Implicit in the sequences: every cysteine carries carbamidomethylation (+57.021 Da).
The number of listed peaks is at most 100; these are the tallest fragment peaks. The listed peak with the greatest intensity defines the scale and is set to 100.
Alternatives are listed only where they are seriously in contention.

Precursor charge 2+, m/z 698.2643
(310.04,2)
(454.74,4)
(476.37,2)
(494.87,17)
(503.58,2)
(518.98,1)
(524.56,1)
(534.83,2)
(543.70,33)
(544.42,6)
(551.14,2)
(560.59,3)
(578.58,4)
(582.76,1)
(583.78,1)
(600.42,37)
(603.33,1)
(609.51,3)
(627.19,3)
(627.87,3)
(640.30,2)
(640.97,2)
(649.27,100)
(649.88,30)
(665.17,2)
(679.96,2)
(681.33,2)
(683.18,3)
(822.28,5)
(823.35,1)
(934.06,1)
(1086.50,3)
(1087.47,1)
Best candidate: AAS(ph)PS(ph)PQS(ph)VRR
Assignment confidence: 60%
Interpreted peaks: 649.27 precursor-H3PO4 2+, 543.70 y8 2+, 494.87 y8-H3PO4 2+, 822.28 y6, 1086.50 y8, 310.04 b3, 823.35 y6 isotope, 1087.47 y8 isotope

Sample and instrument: Organism of origin: Mus musculus. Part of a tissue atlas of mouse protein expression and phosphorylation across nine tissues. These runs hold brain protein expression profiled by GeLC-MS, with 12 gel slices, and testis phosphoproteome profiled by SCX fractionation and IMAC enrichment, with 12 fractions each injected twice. Conditions of this sample: run type: fraction series; material: testis; extract: phosphopeptides, SCX-IMAC enrichment; fraction: 3. The digesting enzyme was trypsin. Spectra from LTQ Orbitrap, fragmentation method CID. Fragments were measured at unit resolution, so match them within 0.5 m/z.